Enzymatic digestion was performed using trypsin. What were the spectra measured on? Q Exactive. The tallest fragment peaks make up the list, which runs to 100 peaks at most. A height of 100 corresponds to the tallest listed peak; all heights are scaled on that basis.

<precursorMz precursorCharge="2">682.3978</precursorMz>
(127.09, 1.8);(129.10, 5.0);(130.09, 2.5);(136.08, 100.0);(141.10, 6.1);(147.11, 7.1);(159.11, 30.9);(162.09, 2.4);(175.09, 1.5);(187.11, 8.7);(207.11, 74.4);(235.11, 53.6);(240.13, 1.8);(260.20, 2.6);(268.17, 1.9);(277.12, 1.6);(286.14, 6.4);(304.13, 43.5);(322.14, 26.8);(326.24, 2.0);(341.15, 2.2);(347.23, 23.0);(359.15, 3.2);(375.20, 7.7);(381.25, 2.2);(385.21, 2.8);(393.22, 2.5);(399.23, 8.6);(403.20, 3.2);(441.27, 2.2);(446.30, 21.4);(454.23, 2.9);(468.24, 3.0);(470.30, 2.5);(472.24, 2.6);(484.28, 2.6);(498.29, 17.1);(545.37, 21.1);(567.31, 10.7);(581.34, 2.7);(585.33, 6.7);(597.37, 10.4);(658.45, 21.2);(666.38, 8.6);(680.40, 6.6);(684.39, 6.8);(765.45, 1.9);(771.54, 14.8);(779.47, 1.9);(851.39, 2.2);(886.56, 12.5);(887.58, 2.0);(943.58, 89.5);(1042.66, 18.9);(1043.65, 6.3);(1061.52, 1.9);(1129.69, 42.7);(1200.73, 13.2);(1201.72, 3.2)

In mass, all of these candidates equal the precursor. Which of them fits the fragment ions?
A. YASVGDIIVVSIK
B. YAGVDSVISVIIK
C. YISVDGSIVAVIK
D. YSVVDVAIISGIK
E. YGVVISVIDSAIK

YASVGDIIVVSIK, listed as A. Matched fragment ions of the b and y series: 14 for A, 6 for B, 3 for C, 3 for D and 3 for E.

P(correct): 99%
Peak identities:
147.11  y(1)
260.20  y(2)
347.23  y(3)
446.30  y(4)
545.37  y(5)
658.45  y(6)
771.54  y(7)
886.56  y(8)
943.58  y(9)
1042.66  y(10)
1129.69  y(11)
1200.73  y(12)
235.11  b(2)
322.14  b(3)
129.10  y(1)-H2O
130.09  y(1)-NH3
304.13  b(3)-H2O
403.20  b(4)-H2O
207.11  a(2)
187.11  internal SV
286.14  internal GDI
326.24  internal IIV
359.15  internal SVGD
385.21  internal VGDI
399.23  internal GDII
441.27  internal DIIV
136.08  immonium Y